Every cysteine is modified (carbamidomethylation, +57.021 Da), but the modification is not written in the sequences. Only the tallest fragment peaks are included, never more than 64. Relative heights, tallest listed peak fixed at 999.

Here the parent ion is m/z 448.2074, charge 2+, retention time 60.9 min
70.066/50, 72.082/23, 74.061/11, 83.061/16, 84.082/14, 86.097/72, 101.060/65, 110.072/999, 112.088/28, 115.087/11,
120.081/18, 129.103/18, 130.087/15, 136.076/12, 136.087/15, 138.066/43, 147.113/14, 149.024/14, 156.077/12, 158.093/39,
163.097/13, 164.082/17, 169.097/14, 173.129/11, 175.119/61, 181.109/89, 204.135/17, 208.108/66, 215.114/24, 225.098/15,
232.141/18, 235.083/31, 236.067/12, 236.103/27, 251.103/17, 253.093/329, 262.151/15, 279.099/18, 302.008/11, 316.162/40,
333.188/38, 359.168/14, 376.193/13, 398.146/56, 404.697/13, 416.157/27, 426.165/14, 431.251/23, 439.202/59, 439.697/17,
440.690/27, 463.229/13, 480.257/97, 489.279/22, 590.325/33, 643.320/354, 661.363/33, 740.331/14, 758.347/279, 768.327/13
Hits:
1. HDYFTGR: 99%
Modified residues: none | Molecular formula: C40H54N12O12 | Calculated monoisotopic mass: 894.3984 Da | Matched intensity: 75% | Cleavages seen: 6 of 6 | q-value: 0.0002 | Organism: Saccharomyces cerevisiae | Residues whose order the peaks leave open: none
Peak identities: 74.06 = imm(T) | 110.07 = imm(H) | 112.09 = imm(R-NH3) | 120.08 = imm(F) | 136.08 = imm(Y) | 158.09 = y1-NH3 | 175.12 = y1 | 215.11 = y2-NH3 | 225.10 = a2 | 232.14 = y2 | 235.08 = b2-H2O | 251.10 = int DY-CO | 253.09 = b2 | 279.10 = int DY | 316.16 = y3-NH3 | 333.19 = y3 | 398.15 = b3-H2O | 416.16 = b3 | 426.17 = int DYF | 439.20 = precursor-H2O++ | 439.70 = precursor-NH3++ | 463.23 = y4-NH3 | 480.26 = y4 | 643.32 = y5 | 740.33 = y6-H2O | 758.35 = y6

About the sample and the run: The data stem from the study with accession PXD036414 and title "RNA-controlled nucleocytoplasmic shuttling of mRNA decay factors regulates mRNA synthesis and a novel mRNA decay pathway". Organism of origin: Saccharomyces cerevisiae. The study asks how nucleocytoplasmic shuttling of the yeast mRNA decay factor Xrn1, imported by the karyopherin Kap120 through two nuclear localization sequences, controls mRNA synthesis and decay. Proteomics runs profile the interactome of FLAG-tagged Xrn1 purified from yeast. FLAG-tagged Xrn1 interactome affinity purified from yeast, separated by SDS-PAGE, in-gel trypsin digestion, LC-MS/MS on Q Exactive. Experimental condition: treatment: anti-FLAG pull-down (bait Xrn1-FLAG); extract: SDS-PAGE in-gel tryptic digest. For digestion, trypsin was used. Run on Q Exactive, fragmented with HCD.